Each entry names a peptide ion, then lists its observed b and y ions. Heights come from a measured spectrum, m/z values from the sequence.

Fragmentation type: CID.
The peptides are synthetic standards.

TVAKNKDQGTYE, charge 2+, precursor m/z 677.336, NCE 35
```
201.123	5 = b2
272.160	3 = b3
311.124	32 = y2
321.700	4 = b6++
400.255	5 = b4
412.171	3 = y3
469.193	16 = y4
477.712	6 = y8++
514.298	3 = b5
522.278	3 = b10++
541.759	23 = y9++
577.278	100 = y10++
597.251	37 = y5
603.809	16 = b11++
626.812	9 = y11++
642.393	16 = b6
712.278	10 = y6
757.420	38 = b7
840.373	6 = y7
885.479	19 = b8
942.500	8 = b9
954.416	46 = y8
1043.548	16 = b10
1082.511	7 = y9
1153.548	36 = y10
1206.611	5 = b11
1252.617	4 = y11
```

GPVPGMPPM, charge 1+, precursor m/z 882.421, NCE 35
```
247.111	1 = y2
344.164	59 = y3
408.224	2 = b5
475.204	2 = y4
539.265	35 = b6
629.279	100 = y6
636.317	7 = b7
728.347	2 = y7
733.370	2 = b8
```

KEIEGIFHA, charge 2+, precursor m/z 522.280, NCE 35
```
227.114	14 = y2
258.145	5 = b2
371.229	7 = b3
374.182	15 = y3
393.711	2 = y7++
409.226	2 = b7++
458.232	2 = y8++
477.756	100 = b8++
487.266	31 = y4
500.271	19 = b4
544.288	14 = y5
557.293	2 = b5
670.377	9 = b6
673.330	13 = y6
786.414	36 = y7
817.445	32 = b7
915.457	42 = y8
```

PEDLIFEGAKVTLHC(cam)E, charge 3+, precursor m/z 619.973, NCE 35
```
227.103	7 = b2
308.091	13 = y2
342.130	15 = b3
443.726	3 = y7++
445.150	9 = y3
455.214	10 = b4
479.245	1 = y8++
507.755	21 = y9++
550.785	2 = b10++
558.234	5 = y4
568.298	12 = b5
600.319	5 = b11++
645.811	26 = y11++
650.843	2 = b12++
659.282	14 = y5
702.353	31 = y12++
707.385	5 = b13++
715.366	7 = b6
758.350	25 = y6
775.914	20 = b14++
816.409	100 = y14++
844.409	5 = b7
855.930	2 = b15++
880.930	40 = y15++
886.445	7 = y7
901.430	2 = b8
957.482	2 = y8
972.467	3 = b9
1014.504	5 = y9
1143.546	2 = y10
1290.615	2 = y11
```

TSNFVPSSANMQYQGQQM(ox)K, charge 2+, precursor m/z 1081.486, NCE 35
```
422.207	2 = y3
450.198	3 = b4
549.267	13 = b5
550.265	4 = y4
607.287	6 = y5
636.279	2 = y10++
646.320	2 = b6
735.345	6 = y6
758.830	1 = y13++
807.356	38 = y14++
820.384	1 = b8
856.890	8 = y15++
891.421	2 = b9
898.409	11 = y7
930.424	4 = y16++
987.446	4 = y17++
1005.464	1 = b10
1026.467	10 = y8
1136.504	2 = b11
1157.508	3 = y9
1264.563	2 = b12
1271.551	12 = y10
1342.588	6 = y11
1427.626	4 = b13
1429.620	4 = y12
1555.685	9 = b14
1613.705	100 = y14
1712.773	4 = y15
1740.765	1 = b16
1868.823	2 = b17
```

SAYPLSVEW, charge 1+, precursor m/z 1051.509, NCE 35
```
419.193	1 = b4
520.240	3 = y4
532.277	9 = b5
619.309	18 = b6
718.377	37 = b7
730.377	100 = y6
847.420	39 = b8
893.440	31 = y7
```

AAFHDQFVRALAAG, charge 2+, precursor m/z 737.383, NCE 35
```
402.235	1 = y5
427.209	5 = b4
524.283	10 = y10++
536.770	18 = b9++
542.236	10 = b5
558.336	24 = y6
572.288	1 = b10++
592.812	68 = y11++
628.830	100 = b11++
657.404	15 = y7
664.349	59 = b12++
666.346	15 = y12++
670.294	12 = b6
701.865	10 = y13++
804.473	12 = y8
817.363	8 = b7
916.431	18 = b8
932.531	18 = y9
1047.558	24 = y10
1072.532	7 = b9
1184.617	4 = y11
1256.653	3 = b11
```

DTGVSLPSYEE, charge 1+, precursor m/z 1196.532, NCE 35
```
440.166	2 = y3
573.288	3 = b6
624.251	100 = y5
737.335	8 = y6
757.373	2 = b8
824.367	9 = y7
920.436	13 = b9
923.436	1 = y8
980.457	5 = y9
1049.479	17 = b10
1081.505	1 = y10
```

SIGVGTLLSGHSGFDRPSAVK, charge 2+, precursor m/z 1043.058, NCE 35
```
501.303	11 = y5
511.785	5 = b11++
515.282	1 = b6
583.812	2 = b13++
600.810	2 = y11++
628.366	2 = b7
629.320	2 = y12++
657.404	68 = y6
672.836	2 = y13++
729.378	5 = y14++
741.451	2 = b8
772.431	10 = y7
785.920	8 = y15++
792.910	7 = b16++
828.483	2 = b9
836.444	9 = y16++
841.436	2 = b17++
864.955	39 = y17++
885.504	6 = b10
914.489	17 = y18++
919.500	6 = y8
920.471	36 = b19++
943.000	79 = y19++
970.005	100 = b20++
976.521	26 = y9
999.542	4 = y20++
1022.563	22 = b11
1063.553	39 = y10
1109.595	13 = b12
1166.616	4 = b13
1200.612	24 = y11
1257.633	46 = y12
1313.685	7 = b14
1344.666	76 = y13
1428.712	69 = b15
1457.750	38 = y14
1570.834	9 = y15
1584.813	19 = b16
1671.881	3 = y16
1728.903	13 = y17
1884.993	1 = y19
1939.003	1 = b20
```

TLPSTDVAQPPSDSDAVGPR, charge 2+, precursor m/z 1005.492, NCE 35
```
329.193	2 = y3
499.299	2 = y5
500.271	2 = b5
701.358	3 = y7
714.367	3 = b7
785.404	3 = b8
806.384	2 = y16++
898.427	44 = y18++
903.417	1 = y9
913.463	31 = b9
1097.522	100 = y11
1225.581	6 = y12
1296.618	6 = y13
1395.686	2 = y14
1396.659	1 = b14
1681.792	2 = b17
```

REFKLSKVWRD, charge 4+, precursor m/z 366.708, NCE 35
```
281.161	2 = b4++
286.151	45 = b2
288.150	9 = y4++
290.146	3 = y2
297.180	2 = b7+++
301.840	5 = y7+++
330.203	8 = b8+++
344.538	3 = y8+++
352.198	11 = y5++
393.561	100 = y9+++
395.714	16 = y6++
433.219	13 = b3
436.575	4 = y10+++
444.263	2 = b10+++
445.266	17 = b7++
452.256	54 = y7++
476.225	26 = y3
516.303	5 = y8++
561.314	5 = b4
575.294	10 = y4
703.389	1 = y5
```

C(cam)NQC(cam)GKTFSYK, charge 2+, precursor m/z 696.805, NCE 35
```
275.081	21 = b2
310.176	29 = y2
397.208	46 = y3
403.139	25 = b3
495.739	4 = y8++
542.221	8 = b9++
544.277	42 = y4
559.769	21 = y9++
563.170	21 = b4
616.790	17 = y10++
620.192	17 = b5
623.753	8 = b10++
645.324	100 = y5
748.286	12 = b6
773.419	12 = y6
830.441	67 = y7
849.334	12 = b7
990.471	71 = y8
996.403	29 = b8
1083.435	25 = b9
1118.530	29 = y9
1246.498	29 = b10
```

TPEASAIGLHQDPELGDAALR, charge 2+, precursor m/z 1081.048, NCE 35
```
430.277	13 = y4
545.304	1 = y5
557.257	2 = b6
602.326	4 = y6
661.328	2 = y12++
670.341	3 = b7
715.410	8 = y7
727.362	1 = b8
746.381	2 = y14++
802.923	4 = y15++
838.442	3 = y16++
840.446	4 = b9
881.958	4 = y17++
917.476	14 = y18++
937.450	5 = b19++
941.505	100 = y9
977.505	11 = b10
981.998	11 = y19++
993.992	1 = b20++
1030.524	4 = y20++
1056.532	12 = y10
1105.564	8 = b11
1184.591	12 = y11
1220.591	53 = b12
1321.650	29 = y12
1434.734	5 = y13
1446.686	4 = b14
1491.755	26 = y14
1559.770	3 = b15
1604.839	6 = y15
1675.876	2 = y16
1731.818	9 = b17
1762.908	2 = y17
1986.977	2 = b20
```